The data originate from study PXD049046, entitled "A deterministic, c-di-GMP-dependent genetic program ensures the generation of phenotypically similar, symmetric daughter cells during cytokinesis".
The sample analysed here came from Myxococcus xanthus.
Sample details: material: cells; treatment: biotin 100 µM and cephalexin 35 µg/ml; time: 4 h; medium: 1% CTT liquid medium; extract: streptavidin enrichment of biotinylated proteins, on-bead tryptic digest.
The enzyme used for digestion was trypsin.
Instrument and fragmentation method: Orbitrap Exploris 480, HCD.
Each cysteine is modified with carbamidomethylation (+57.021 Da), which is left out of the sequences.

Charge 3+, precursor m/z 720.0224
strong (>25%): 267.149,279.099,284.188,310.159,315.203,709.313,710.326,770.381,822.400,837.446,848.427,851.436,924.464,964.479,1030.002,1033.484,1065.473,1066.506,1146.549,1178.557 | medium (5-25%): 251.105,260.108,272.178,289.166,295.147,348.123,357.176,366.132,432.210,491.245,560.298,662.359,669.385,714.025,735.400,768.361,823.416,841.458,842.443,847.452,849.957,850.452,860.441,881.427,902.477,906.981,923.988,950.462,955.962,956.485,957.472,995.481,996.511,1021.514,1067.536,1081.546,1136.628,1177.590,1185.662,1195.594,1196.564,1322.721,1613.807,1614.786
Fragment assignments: 964.48 y15²⁺, 315.20 y3, 1030.00 y16²⁺, 669.39 y4, 906.98 y14²⁺, 850.45 y13²⁺ iso1, 1185.66 y9, 849.96 y13²⁺, 714.03 prec-H2O³⁺, 1021.51 y16-NH3²⁺, 735.40 y11²⁺, 432.21 internal FHF, 1322.72 y10
ID: VMDNTQFHFGQALK(+226.08)PAK
Confidence in the match: 0.70
Competing matches: VMDNTQFHFGQALKPAK(+226.08) (confidence 0.15)
Positional isomers that this scan does not fully resolve.
Precursor neutral mass: 2157.045 Da